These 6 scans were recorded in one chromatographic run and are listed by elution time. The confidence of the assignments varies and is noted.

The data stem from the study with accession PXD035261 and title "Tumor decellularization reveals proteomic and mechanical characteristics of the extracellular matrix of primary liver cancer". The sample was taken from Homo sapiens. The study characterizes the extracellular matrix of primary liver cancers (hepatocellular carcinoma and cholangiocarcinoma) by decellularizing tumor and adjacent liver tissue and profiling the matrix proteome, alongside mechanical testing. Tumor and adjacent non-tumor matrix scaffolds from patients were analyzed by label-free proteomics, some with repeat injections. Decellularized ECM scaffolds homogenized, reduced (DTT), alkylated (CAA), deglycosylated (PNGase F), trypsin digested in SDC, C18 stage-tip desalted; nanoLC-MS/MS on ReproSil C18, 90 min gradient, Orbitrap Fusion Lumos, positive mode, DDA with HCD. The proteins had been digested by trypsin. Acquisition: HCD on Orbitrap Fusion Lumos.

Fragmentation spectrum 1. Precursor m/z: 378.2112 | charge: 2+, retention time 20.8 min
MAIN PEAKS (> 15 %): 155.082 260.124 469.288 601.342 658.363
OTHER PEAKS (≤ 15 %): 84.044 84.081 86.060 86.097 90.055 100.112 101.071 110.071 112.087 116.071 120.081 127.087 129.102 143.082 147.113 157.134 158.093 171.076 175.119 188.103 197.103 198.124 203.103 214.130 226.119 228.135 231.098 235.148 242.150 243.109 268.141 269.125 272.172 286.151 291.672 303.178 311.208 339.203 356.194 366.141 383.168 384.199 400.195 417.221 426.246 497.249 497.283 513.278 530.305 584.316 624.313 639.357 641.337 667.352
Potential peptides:
#1 PGALNQR, 99%
Modifications: none
Elemental formula: C31H54N12O10
Calculated monoisotopic mass: 754.4086 Da
Share of listed intensity explained: 68%
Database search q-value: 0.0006
Termini: one end was not made by the enzyme
Peak annotations: 175.12 is y1 +R | 303.18 is y2 +Q | 417.22 is y3 +N | 530.31 is y4 +L | 601.34 is y5 +A | 658.36 is y6 +G | 155.08 is b2 +PG | 226.12 is b3 +A | 339.20 is b4 +L | 158.09 is y1-NH3 | 286.15 is y2-NH3 | 400.20 is y3-NH3 | 513.28 is y4-NH3 | 584.32 is y5-NH3 | 641.34 is y6-NH3 | 127.09 is a2 | 198.12 is a3 | 311.21 is a4 | 228.14 is internal LN | 242.15 is internal GAL | 243.11 is internal NQ | 356.19 is internal LNQ | 84.04 is Q-NH3 immonium | 86.10 is L/I immonium | 101.07 is Q immonium | 112.09 is R-NH3 immonium

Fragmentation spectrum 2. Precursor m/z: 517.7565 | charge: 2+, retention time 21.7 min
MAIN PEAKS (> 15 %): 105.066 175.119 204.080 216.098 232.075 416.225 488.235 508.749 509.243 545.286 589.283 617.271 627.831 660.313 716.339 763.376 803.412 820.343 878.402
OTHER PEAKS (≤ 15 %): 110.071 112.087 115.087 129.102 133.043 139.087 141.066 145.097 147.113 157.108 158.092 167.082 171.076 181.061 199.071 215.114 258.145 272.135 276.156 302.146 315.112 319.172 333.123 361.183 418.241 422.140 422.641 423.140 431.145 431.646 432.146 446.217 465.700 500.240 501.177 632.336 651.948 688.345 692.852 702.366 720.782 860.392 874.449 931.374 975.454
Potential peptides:
#1 RDMDVVSGR, 99%
Modifications: none
Elemental formula: C40H71N15O15S
Calculated monoisotopic mass: 1033.4975 Da
Share of listed intensity explained: 33%
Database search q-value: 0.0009
Termini: one end was not made by the enzyme
Peak annotations: 175.12 is y1 +R | 319.17 is y3 +SG | 418.24 is y4 +V | 632.34 is y6 +DV | 763.38 is y7 +M | 878.40 is y8 +D | 272.14 is b2 +RD | 617.27 is b5 +MDV | 716.34 is b6 +V | 860.39 is b8 +SG | 157.11 is y1-H2O | 158.09 is y1-NH3 | 215.11 is y2-NH3 | 302.15 is y3-NH3 | 501.18 is b4-NH3 | 688.35 is a6 | 508.75 is parent-H2O^2+ | 509.24 is parent-NH3^2+ | 112.09 is R-NH3 immonium

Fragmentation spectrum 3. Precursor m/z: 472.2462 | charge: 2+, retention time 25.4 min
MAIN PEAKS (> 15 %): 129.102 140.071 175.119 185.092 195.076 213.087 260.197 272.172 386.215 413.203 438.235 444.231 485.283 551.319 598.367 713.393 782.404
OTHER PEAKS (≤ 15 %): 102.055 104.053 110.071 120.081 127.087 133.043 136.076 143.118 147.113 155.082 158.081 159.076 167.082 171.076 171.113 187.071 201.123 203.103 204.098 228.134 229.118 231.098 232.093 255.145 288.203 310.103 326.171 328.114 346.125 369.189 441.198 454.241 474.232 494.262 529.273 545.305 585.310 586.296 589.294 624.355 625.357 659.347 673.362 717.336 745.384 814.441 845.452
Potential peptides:
#1 ETDLVNPR, 99%
Modifications: none
Elemental formula: C39H66N12O15
Calculated monoisotopic mass: 942.4771 Da
Share of listed intensity explained: 52%
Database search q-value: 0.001
Termini: one end was not made by the enzyme
Peak annotations: 175.12 is y1 +R | 272.17 is y2 +P | 386.22 is y3 +N | 485.28 is y4 +V | 598.37 is y5 +L | 713.39 is y6 +D | 814.44 is y7 +T | 231.10 is b2 +ET | 346.13 is b3 +D | 255.15 is y2-NH3 | 369.19 is y3-NH3 | 213.09 is b2-H2O | 328.11 is b3-H2O | 441.20 is b4-H2O | 102.06 is a1 | 203.10 is a2 | 201.12 is internal DL-CO | 229.12 is internal DL

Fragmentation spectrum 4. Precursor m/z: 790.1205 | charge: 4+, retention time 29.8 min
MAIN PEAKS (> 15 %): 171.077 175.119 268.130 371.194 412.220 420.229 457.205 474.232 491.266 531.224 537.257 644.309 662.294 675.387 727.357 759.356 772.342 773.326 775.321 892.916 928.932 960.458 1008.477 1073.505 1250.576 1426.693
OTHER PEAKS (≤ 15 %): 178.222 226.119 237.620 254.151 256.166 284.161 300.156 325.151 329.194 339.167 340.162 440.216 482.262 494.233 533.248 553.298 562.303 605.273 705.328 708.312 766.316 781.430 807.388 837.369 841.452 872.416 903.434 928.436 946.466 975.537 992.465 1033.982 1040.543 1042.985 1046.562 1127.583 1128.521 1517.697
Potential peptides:
#1 GGAGPP[Oxidation]GP[Oxidation]EGGKGAAGPP[Oxidation]GPP[Oxidation]GAAGTP[Oxidation]GLQGMP[Oxidation]GER, 35%
Peak annotations: 175.12 is y1 +R | 474.23 is y4 +P[Oxidation]GE | 237.62 is y4^2+ | 605.27 is y5 +M | 662.29 is y6 +G | 903.43 is y8 +LQ | 960.46 is y9 +G | 1073.51 is y10 +P[Oxidation] | 537.26 is y10^2+ | 340.16 is b5 | 1250.58 is b16 | 1517.70 is b19 +PP[Oxidation]G | 759.36 is b19^2+ | 892.92 is b22^2+ +PP[Oxidation]G | 928.44 is b23^2+ +A | 992.47 is b25^2+ +AG | 1042.99 is b26^2+ +T | 457.21 is y4-NH3 | 772.34 is y7-H2O | 773.33 is y7-NH3 | 1033.98 is b26-H2O^2+ | 171.08 is internal P[Oxidation]G | 226.12 is internal AGP | 268.13 is internal GPP[Oxidation] | 284.16 is internal P[Oxidation]GL | 325.15 is internal GPP[Oxidation]G | 339.17 is internal AGPP[Oxidation] | 412.22 is internal P[Oxidation]GLQ | 928.93 is b23^2+ M+1

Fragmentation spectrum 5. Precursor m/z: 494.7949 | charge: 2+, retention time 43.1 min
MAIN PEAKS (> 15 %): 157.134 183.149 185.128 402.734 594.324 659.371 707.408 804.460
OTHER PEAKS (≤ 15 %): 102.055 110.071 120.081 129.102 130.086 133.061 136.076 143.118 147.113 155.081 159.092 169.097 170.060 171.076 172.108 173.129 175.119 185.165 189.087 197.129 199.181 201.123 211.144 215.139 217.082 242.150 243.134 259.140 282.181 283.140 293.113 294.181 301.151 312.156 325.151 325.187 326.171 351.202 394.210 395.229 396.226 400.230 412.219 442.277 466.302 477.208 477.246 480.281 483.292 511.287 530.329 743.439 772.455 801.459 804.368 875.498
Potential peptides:
#1 LAPLNSVFK, 99%
Modifications: none
Elemental formula: C47H77N11O12
Calculated monoisotopic mass: 987.5753 Da
Share of listed intensity explained: 69%
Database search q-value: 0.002
Termini: one end was not made by the enzyme
Peak annotations: 147.11 is y1 +K | 294.18 is y2 +F | 480.28 is y4 +SV | 594.32 is y5 +N | 707.41 is y6 +L | 804.46 is y7 +P | 402.73 is y7^2+ | 875.50 is y8 +A | 185.13 is b2 +LA | 282.18 is b3 +P | 129.10 is y1-H2O | 130.09 is y1-NH3 | 157.13 is a2 | 169.10 is internal AP | 183.15 is internal PL-CO | 211.14 is internal PL | 283.14 is internal NSV-H2O | 301.15 is internal NSV | 325.19 is internal PLN | 396.23 is internal APLN | 412.22 is internal PLNS | 511.29 is internal PLNSV | 120.08 is F immonium

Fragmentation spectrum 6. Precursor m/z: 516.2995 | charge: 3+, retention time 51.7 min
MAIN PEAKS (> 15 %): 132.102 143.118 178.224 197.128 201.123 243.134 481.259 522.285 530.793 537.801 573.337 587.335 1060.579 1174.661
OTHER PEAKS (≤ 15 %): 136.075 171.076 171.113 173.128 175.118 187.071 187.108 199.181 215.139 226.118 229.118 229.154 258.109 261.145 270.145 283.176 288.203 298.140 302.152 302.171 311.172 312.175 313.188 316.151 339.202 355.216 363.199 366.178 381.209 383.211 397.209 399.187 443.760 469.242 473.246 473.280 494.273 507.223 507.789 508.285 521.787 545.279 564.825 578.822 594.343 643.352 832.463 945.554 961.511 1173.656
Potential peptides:
#1 DLHKPIQEVIIEL, 99%
Modifications: none
Elemental formula: C71H119N17O21
Calculated monoisotopic mass: 1545.8766 Da
Share of listed intensity explained: 54%
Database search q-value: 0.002
Termini: one end was not made by the enzyme
Peak annotations: 132.10 is y1 +L | 261.15 is y2 +E | 229.12 is b2 +DL | 366.18 is b3 +H | 494.27 is b4 +K | 832.46 is b7 +PIQ | 961.51 is b8 +E | 481.26 is b8^2+ | 1060.58 is b9 +V | 530.79 is b9^2+ | 1173.66 is b10 +I | 587.34 is b10^2+ | 243.13 is y2-H2O | 521.79 is b9-H2O^2+ | 522.29 is b9-NH3^2+ | 578.82 is b10-NH3^2+ | 201.12 is a2 | 258.11 is internal QE | 339.20 is internal PIQ | 1174.66 is b10 M+1